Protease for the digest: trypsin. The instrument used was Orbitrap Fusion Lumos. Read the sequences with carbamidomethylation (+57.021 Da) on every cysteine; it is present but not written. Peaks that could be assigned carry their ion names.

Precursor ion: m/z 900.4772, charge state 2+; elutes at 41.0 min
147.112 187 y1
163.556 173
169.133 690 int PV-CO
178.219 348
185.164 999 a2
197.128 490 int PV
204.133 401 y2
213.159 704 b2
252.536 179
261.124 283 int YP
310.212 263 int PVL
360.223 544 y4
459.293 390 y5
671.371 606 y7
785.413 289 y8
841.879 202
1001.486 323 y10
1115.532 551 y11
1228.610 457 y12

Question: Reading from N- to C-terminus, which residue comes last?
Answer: The residue is lysine (K).

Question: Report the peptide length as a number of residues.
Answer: It has 17 residues.

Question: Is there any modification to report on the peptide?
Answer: No modification to report.

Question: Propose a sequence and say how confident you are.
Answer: VIYPVLNTDNPDVGVGK 99%

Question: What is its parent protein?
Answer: RagB/SusD domain protein (Fjoh_2044, A5FI96), residues 474 to 490.